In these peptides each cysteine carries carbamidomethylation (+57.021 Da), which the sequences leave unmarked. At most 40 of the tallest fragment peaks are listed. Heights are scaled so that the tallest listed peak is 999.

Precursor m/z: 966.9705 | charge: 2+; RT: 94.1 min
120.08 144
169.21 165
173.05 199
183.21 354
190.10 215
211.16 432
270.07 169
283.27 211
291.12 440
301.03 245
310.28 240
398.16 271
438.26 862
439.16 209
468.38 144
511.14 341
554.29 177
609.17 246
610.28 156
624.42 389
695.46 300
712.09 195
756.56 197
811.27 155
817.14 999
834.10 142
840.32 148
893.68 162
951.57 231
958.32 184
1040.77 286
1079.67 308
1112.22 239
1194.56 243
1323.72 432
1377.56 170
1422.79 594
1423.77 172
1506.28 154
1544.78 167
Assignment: DGQPIVEDGEVVAWFSGK
ID confidence: 99%
Monoisotopic mass: 1931.9265 Da
Error: -0.0 ppm
Share of listed intensity explained: 62%
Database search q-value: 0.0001
Species: Methylorubrum extorquens
Measured neutral mass: 1931.926 Da
Annotation:
120.08 144 immonium F
169.21 165 n/a
173.05 199 b2
183.21 354 n/a
190.10 215 n/a
211.16 432 n/a
270.07 169 n/a
283.27 211 b3-18
291.12 440 y3
301.03 245 b3
310.28 240 n/a
398.16 271 b4
438.26 862 y4
439.16 209 y4 isotope
468.38 144 n/a
511.14 341 b5
554.29 177 n/a
609.17 246 n/a
610.28 156 n/a
624.42 389 y5
695.46 300 y6
712.09 195 y13^2+
756.56 197 n/a
811.27 155 n/a
817.14 999 y15^2+
834.10 142 n/a
840.32 148 n/a
893.68 162 y8
951.57 231 n/a
958.32 184 precursor-18^2+
1040.77 286 n/a
1079.67 308 y10
1112.22 239 n/a
1194.56 243 y11
1323.72 432 y12
1377.56 170 n/a
1422.79 594 y13
1423.77 172 y13 isotope
1506.28 154 n/a
1544.78 167 n/a

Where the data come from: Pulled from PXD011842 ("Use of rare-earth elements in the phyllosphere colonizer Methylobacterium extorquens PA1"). The biological material was derived from Methylorubrum extorquens PA1. Conditions of this sample: strain: PA1; material: bacterial cells. Cleaved with trypsin. Spectra were recorded on Orbitrap Fusion using HCD fragmentation. The fragment scans are low resolution (about ±0.5 m/z).